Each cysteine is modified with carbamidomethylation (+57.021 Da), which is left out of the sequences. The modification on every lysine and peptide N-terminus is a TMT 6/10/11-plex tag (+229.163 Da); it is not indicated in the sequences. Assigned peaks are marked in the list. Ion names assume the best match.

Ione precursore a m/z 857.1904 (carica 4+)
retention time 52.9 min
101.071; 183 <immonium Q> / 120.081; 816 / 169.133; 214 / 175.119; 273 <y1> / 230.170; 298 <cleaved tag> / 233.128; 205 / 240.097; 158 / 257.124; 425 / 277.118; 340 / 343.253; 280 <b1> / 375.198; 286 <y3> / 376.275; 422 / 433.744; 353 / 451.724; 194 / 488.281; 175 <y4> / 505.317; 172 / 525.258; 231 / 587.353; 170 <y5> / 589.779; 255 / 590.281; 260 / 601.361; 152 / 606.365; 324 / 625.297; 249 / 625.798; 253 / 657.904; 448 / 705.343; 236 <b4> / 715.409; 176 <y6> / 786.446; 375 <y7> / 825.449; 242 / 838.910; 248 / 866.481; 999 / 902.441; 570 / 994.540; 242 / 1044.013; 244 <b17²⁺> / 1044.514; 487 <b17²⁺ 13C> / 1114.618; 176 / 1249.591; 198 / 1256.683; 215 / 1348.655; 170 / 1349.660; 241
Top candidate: LCSDLQPGQRPSLTGCSPVEEVAQVLAER
Probability: 90%
Calculated monoisotopic mass: 3424.7282 Da
Explained intensity: 27%
Backbone bonds with an ion: 9 of 28

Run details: In terms of species, the sample is from Oceanidesulfovibrio marinus. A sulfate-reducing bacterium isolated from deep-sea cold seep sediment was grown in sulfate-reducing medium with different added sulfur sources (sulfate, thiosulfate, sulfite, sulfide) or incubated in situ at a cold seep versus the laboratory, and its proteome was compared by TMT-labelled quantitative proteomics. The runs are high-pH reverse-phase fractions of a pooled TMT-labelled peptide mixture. Sample conditions: run type: fraction series; strain: CS1; material: cells. The proteins were cleaved with trypsin. Acquired on Q Exactive Plus with HCD.